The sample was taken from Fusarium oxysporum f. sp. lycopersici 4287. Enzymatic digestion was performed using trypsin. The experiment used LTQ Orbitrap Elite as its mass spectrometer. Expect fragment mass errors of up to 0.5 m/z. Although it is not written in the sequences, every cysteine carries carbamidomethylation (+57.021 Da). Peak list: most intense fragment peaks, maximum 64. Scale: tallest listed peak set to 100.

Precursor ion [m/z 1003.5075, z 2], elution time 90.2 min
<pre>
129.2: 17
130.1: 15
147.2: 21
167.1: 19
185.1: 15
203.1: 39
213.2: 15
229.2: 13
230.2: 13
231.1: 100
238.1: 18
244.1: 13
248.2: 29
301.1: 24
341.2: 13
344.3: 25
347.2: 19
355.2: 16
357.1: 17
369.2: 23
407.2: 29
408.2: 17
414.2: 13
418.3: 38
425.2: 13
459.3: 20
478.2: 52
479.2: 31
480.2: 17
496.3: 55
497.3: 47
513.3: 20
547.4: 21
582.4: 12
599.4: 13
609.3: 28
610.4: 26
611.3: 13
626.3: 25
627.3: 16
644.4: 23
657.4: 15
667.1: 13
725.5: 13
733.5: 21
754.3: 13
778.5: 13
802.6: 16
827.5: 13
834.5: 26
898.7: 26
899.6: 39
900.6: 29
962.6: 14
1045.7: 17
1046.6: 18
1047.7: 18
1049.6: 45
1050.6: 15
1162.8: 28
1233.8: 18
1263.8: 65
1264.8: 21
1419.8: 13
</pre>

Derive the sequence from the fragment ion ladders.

The precursor has m/z 1003.5075 and charge 2+, which gives a neutral mass of 2005.000 Da.

y ions: C-terminus first, starting mass water plus a proton (19.018):
y1 147.2: +128.2 = K/Q
y2 248.2: +101.0 = T
y3 347.2: +99.0 = V
y4 418.3: +71.1 = A
y5 547.4: +129.1 = E
y6 733.5: +186.1 = W
y7 834.5: +101.0 = T
y8 962.6: +128.1 = K/Q
y9 1049.6: +87.0 = S
y10 1162.8: +113.2 = L/I
y11 1263.8: +101.0 = T
y? 1419.8: +156.0 = tentatively R, or G + V, order unknown
Last y ion to MH+: 586.2 = a gap that this step does not resolve

Beginning at a proton (1.007), read the b ions from the N-terminus:
b2 231.1: +230.1 = tentatively D + D, or E + T, or M + V, order unknown
b3 344.3: +113.2 = L/I
b4 459.3: +115.0 = D
b6 644.4: +185.1 = tentatively A + N, or G + K/Q, order unknown

From b 459.3, y 1419.8 and the neutral mass: 127.9 = K/Q
From b 644.4, y 1419.8 and the neutral mass: 57.2 = G
From b 644.4, y 1263.8 and the neutral mass: 98.8 = V

So far the sequence reads [230.1 Da]LD(K/Q)GVTLS(K/Q)TWEAVT(K/Q), with masses in place of the unread parts. L stands for leucine or isoleucine, which have the same mass.

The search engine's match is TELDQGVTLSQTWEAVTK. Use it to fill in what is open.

230.1 = TE (calculated 230.090)
The peptide's calculated mass is 2005.000 Da.

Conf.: near certain
Interpreted peaks:
| m/z | ion |
|---|---|
| 231.1 | b2+ |
| 1263.8 | y11+ |
| 1049.6 | y9+ |
| 203.1 | a2+ |
| 418.3 | y4+ |
| 248.2 | y2+ |
| 1162.8 | y10+ |
| 834.5 | y7+ |
| 344.3 | b3+ |
| 626.3 | b6-H2O+ |
| 644.4 | b6+ |
| 733.5 | y6+ |
| 547.4 | y5+ |
| 147.2 | y1+ |
| 1264.8 | y11+ isotope |
| 459.3 | b4+ |
| 347.2 | y3+ |
| 129.2 | y1-H2O+ |
| 213.2 | b2-H2O+ |
| 1050.6 | y9+ isotope |
| 962.6 | y8+ |
| 230.2 | y2-H2O+ |
| 827.5 | b8-NH3+ |
| 1419.8 | y13+ |
| 725.5 | b7-H2O+ |